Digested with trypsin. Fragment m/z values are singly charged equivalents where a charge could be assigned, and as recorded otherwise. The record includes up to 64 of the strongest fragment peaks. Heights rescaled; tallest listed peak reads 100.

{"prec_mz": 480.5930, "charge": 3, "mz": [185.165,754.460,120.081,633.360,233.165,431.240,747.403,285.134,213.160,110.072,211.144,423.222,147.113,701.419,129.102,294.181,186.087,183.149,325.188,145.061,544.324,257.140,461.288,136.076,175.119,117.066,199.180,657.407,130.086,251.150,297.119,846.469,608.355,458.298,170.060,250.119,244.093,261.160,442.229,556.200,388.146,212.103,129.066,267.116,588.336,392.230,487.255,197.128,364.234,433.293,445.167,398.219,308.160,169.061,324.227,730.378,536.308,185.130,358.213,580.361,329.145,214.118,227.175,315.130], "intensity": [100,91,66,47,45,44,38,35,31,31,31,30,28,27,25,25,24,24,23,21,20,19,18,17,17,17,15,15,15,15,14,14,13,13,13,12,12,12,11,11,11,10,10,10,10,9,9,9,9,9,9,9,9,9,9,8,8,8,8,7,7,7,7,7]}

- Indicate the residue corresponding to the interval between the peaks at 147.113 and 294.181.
  The gap amounts to 147.068; the matching residue is phenylalanine (F) at residue mass 147.068.

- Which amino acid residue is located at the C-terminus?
  K, lysine.

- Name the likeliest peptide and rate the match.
  * SGNEGQLPLIHFK, 99%

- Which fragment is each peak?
  y1 = 147.113; y2 = 294.181; y3 = 431.240; y4 = 544.324; y5 = 657.407; y6 = 754.460; b2 = 145.061; b4 = 388.146; b5 = 445.167; y1-H2O = 129.102; y1-NH3 = 130.086; b6-NH3 = 556.200; a2 = 117.066; internal EGQ-H2O = 297.119; internal EGQ = 315.130; internal LPL = 324.227; internal LIH = 364.234; internal IHF = 398.219; internal PLIH = 461.288; internal PLIHF = 608.355; imm. H = 110.072; imm. F = 120.081

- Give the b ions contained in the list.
  b2, b4 and b5.

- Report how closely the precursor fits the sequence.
  Error in ppm: +0.2 (calculated m/z 480.5929).